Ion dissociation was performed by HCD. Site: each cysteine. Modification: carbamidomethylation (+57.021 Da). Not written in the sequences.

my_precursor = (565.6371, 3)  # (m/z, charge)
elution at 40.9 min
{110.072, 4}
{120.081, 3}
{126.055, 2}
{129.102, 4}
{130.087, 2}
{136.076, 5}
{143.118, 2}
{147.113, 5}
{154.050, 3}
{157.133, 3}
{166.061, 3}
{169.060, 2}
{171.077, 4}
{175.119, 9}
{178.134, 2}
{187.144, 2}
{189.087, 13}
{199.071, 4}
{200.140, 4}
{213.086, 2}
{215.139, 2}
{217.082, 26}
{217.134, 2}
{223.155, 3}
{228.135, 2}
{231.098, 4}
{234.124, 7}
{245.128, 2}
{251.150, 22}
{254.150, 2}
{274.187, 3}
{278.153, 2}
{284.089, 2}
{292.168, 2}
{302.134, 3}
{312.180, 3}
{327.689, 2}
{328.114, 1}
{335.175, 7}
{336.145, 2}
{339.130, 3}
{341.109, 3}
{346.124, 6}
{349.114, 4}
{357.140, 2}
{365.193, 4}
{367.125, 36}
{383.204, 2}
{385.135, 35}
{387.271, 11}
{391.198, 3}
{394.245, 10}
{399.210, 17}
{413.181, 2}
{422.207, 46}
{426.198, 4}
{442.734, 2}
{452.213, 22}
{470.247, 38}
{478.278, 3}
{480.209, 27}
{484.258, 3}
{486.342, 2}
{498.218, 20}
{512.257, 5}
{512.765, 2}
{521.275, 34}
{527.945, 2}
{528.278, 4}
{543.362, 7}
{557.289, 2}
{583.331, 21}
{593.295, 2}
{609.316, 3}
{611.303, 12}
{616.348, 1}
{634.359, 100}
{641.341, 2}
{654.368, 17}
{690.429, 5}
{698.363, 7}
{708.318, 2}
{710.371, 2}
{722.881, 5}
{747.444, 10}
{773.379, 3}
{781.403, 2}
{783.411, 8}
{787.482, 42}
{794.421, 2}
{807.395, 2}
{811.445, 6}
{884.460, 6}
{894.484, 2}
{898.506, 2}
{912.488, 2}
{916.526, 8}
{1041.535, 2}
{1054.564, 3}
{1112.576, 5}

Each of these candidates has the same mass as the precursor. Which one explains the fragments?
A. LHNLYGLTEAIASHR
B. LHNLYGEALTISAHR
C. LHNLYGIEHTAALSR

Candidate A. Matched b and y ions stand at 24 for A, 14 for B and 12 for C.

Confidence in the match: 0.99
Fragment matches: {"110.072": "immonium H", "136.076": "immonium Y", "175.119": "y1", "223.155": "a2", "251.150": "b2", "292.168": "y5^2", "302.134": "int TEA", "312.180": "y2", "327.689": "y6^2", "365.193": "b3", "383.204": "y7-H2O^2", "391.198": "int NLY", "399.210": "y3", "442.734": "y8^2", "470.247": "y4", "478.278": "b4", "521.275": "b9^2", "527.945": "y14^3", "583.331": "y5", "609.316": "y11^2", "641.341": "b5", "654.368": "y6", "698.363": "b6", "722.881": "y13^2", "783.411": "y7", "794.421": "b7-NH3", "811.445": "b7", "884.460": "y8", "894.484": "b8-H2O", "912.488": "b8", "1041.535": "b9", "1054.564": "y10", "1112.576": "b10"}